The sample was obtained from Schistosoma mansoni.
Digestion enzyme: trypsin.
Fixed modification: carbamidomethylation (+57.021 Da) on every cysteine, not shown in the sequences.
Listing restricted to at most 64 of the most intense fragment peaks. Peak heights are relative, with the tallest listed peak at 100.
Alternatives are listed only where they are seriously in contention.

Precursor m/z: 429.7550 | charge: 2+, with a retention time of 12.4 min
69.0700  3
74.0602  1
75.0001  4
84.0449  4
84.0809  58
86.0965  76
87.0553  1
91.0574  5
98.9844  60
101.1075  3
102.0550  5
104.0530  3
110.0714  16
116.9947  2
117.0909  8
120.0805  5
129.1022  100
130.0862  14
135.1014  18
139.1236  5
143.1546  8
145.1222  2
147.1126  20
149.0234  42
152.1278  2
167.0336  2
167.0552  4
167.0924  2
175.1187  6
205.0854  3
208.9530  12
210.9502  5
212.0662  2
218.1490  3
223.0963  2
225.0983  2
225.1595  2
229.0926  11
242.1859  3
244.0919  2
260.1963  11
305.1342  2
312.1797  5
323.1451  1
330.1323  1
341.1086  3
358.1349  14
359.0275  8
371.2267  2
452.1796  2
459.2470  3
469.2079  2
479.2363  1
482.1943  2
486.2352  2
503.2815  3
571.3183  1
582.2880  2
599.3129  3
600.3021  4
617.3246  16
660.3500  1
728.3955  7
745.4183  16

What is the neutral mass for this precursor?
The m/z less the proton mass (1.00728), all multiplied by 2, is 857.495 Da.

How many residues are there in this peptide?
7 amino acid residues.

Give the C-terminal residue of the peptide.
The residue is lysine (K).

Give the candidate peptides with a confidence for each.
IKNNELK
Conf.: almost certain

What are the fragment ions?
imm E-H2O = 84.0449; imm K-NH3 = 84.0809; imm L/I = 86.0965; imm N = 87.0553; imm K = 101.1075; imm E = 102.0550; y1-H2O = 129.1022; y1-NH3 = 130.0862; y1 = 147.1126; b2-NH3 = 225.1595; b2 = 242.1859; y2 = 260.1963; NNE internal = 358.1349; y3-H2O = 371.2267; y4 = 503.2815; a5 = 571.3183; b5-NH3 = 582.2880; b5 = 599.3129; y5-NH3 = 600.3021; y5 = 617.3246; y6-NH3 = 728.3955; y6 = 745.4183